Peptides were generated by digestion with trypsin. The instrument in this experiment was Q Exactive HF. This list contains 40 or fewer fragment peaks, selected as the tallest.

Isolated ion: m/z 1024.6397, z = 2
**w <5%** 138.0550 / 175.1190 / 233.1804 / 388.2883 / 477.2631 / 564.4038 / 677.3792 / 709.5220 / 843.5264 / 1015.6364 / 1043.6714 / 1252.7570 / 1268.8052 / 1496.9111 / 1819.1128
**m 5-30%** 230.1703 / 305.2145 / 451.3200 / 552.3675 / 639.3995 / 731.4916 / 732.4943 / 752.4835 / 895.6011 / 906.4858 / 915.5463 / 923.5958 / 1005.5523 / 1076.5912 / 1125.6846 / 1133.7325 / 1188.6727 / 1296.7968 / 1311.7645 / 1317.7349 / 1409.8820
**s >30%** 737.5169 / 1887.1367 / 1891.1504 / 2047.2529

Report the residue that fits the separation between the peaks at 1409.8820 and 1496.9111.
That is a gap of 87.0291, so it matches serine (S) (residue mass 87.0320).

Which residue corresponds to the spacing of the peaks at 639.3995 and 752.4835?
Between the peaks lies a gap of 113.0840, matching leucine or isoleucine (L/I), for which the residue mass is 113.0841.

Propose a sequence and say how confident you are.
{"[TMTpro]-K[TMTpro]WPLYLSTK[TMTpro]": 0.99}

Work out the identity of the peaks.
451.3200: y1, 552.3675: y2, 639.3995: y3, 752.4835: y4, 915.5463: y5, 1125.6846: y7, 1311.7645: y8, 737.5169: b1, 923.5958: b2, 1133.7325: b4, 1296.7968: b5, 1409.8820: b6, 1496.9111: b7, 709.5220: a1, 895.6011: a2, 1268.8052: a5, 1015.6364: precursor-H2O²⁺, 305.2145: intact tag

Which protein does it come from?
Isocitrate dehydrogenase [NADP], mitochondrial (Idh2, P56574), residues 243 to 251.